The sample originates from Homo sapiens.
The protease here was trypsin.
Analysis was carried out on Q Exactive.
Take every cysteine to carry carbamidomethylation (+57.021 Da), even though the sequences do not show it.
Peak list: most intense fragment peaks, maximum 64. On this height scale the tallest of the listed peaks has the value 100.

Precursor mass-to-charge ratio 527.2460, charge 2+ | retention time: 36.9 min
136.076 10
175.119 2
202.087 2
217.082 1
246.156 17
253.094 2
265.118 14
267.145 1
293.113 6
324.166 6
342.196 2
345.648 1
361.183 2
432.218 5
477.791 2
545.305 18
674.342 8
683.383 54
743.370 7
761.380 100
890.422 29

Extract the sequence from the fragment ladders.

Neutral precursor mass: 1052.477 Da, from m/z 527.2460 at charge 2+.

y series (read from the C-terminus; start 19.018, water plus a proton):
y1 175.119: +156.101 = R
y2 246.156: +71.037 = A
y3 361.183: +115.027 = D
y4 432.218: +71.035 = A
y5 545.305: +113.087 = L/I
y6 674.342: +129.037 = E
y7 761.380: +87.038 = S
y8 890.422: +129.042 = E
Taking the last y ion from MH+ leaves 163.06 = Y

So the match is YESELADAR, and its mass works out to 1052.477 Da. The ladders do not distinguish L from I.

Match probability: 0.99
Ion assignments:
m/z 136.08: Imm-Y
m/z 175.12: y1
m/z 217.08: internal ES
m/z 246.16: y2
m/z 265.12: a2
m/z 293.11: b2
m/z 361.18: y3
m/z 432.22: y4
m/z 545.31: y5
m/z 674.34: y6
m/z 743.37: y7-H2O
m/z 761.38: y7
m/z 890.42: y8